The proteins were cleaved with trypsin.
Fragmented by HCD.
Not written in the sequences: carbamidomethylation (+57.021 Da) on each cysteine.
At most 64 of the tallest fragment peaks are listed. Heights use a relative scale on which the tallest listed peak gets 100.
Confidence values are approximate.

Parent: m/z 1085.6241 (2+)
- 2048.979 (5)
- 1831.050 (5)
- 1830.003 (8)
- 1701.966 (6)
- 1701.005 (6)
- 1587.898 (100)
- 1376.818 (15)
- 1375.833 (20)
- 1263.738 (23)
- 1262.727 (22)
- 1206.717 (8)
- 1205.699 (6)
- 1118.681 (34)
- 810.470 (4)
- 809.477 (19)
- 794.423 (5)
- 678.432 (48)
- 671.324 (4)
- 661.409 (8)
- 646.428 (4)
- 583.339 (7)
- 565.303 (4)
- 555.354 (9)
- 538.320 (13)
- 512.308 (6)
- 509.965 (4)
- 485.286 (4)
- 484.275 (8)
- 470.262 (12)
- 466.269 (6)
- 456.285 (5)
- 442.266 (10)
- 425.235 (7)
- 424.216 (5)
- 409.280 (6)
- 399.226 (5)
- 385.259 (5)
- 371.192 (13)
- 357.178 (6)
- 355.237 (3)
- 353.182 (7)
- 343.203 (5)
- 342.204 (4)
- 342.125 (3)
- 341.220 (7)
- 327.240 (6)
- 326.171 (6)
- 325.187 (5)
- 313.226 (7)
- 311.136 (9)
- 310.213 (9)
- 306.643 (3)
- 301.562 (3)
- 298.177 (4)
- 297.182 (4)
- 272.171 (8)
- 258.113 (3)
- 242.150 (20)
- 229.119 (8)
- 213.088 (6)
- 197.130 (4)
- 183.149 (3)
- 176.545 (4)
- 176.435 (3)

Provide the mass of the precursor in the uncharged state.
2169.234 Da [(m/z − 1.00728) × 2].

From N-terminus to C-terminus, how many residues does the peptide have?
Residues: 21.

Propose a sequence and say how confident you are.
- AGLVELPDLGSPLVMPPVLPR [0.99]

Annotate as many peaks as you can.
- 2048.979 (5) n/a
- 1831.050 (5) n/a
- 1830.003 (8) y17
- 1701.966 (6) n/a
- 1701.005 (6) y16
- 1587.898 (100) y15
- 1376.818 (15) n/a
- 1375.833 (20) y13
- 1263.738 (23) y12 isotope
- 1262.727 (22) y12
- 1206.717 (8) n/a
- 1205.699 (6) y11
- 1118.681 (34) y10
- 810.470 (4) n/a
- 809.477 (19) y7
- 794.423 (5) n/a
- 678.432 (48) y6
- 671.324 (4) n/a
- 661.409 (8) y6-NH3
- 646.428 (4) n/a
- 583.339 (7) b6
- 565.303 (4) n/a
- 555.354 (9) a6
- 538.320 (13) n/a
- 512.308 (6) n/a
- 509.965 (4) n/a
- 485.286 (4) n/a
- 484.275 (8) n/a
- 470.262 (12) b5
- 466.269 (6) n/a
- 456.285 (5) n/a
- 442.266 (10) a5
- 425.235 (7) n/a
- 424.216 (5) n/a
- 409.280 (6) n/a
- 399.226 (5) int(GLVE)
- 385.259 (5) y3
- 371.192 (13) n/a
- 357.178 (6) n/a
- 355.237 (3) n/a
- 353.182 (7) n/a
- 343.203 (5) n/a
- 342.204 (4) int(LVE)
- 342.125 (3) n/a
- 341.220 (7) b4
- 327.240 (6) n/a
- 326.171 (6) int(LPD)
- 325.187 (5) n/a
- 313.226 (7) a4
- 311.136 (9) n/a
- 310.213 (9) int(PLV)
- 306.643 (3) n/a
- 301.562 (3) n/a
- 298.177 (4) int(SPL)
- 297.182 (4) n/a
- 272.171 (8) y2
- 258.113 (3) n/a
- 242.150 (20) b3
- 229.119 (8) int(VE)
- 213.088 (6) int(PD)
- 197.130 (4) int(PV)
- 183.149 (3) n/a
- 176.545 (4) n/a
- 176.435 (3) n/a